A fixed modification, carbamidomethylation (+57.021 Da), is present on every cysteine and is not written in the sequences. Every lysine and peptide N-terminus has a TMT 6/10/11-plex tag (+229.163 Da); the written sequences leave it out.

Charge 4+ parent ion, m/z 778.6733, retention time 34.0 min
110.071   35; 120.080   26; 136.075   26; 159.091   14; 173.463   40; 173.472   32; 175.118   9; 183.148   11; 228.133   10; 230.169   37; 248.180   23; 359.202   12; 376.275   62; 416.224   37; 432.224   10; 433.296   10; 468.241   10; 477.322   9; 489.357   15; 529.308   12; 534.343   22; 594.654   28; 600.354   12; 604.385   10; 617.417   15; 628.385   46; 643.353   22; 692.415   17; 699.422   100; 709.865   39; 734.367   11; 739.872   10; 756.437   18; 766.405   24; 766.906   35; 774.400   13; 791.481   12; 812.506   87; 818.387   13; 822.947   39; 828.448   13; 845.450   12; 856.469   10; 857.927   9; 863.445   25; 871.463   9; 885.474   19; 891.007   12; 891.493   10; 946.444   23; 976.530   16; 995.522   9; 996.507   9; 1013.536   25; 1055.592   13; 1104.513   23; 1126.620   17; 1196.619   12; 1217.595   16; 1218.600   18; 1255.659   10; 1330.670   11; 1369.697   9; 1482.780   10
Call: AVIDAIPSTSSSTAVLNELQELNIGPSR
Confidence in the match: very high
Alternatives: none in contention
Formula: C131[13C]4H228N35[15N]O47; Calculated monoisotopic mass: 3110.6662 Da; Precursor error: -0.7 ppm; Share of listed intensity explained: 36%; Bonds covered: 15 of 27; Species: Chaetomium thermophilum; Observed mass: 3110.664 Da; Order taken from the database: A1-D4, P7-V15, P26-S27
Assignments: y1 at 175.118, tag ion at 230.169, y3 at 359.202, y4 at 416.224, y5 at 529.308, b4 at 628.385, y6 at 643.353, b5 at 699.422, y7 at 756.437, b6 at 812.506, y8 at 885.474, y9-H2O at 995.522, y9-NH3 at 996.507, y9 at 1013.536, y10 at 1126.620, y11 at 1255.659, y12 at 1369.697, y13 at 1482.780

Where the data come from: Sample: Thermochaetoides thermophila. Sample details: strain: CGMCC 3.17990; material: mycelium; medium: CCM medium; time: 3 days growth; temperature: 30, 50 and 55 °C mixed in one TMT set; fraction: 8. The proteins had been digested by trypsin. Recorded with HCD fragmentation (instrument: Q Exactive Plus).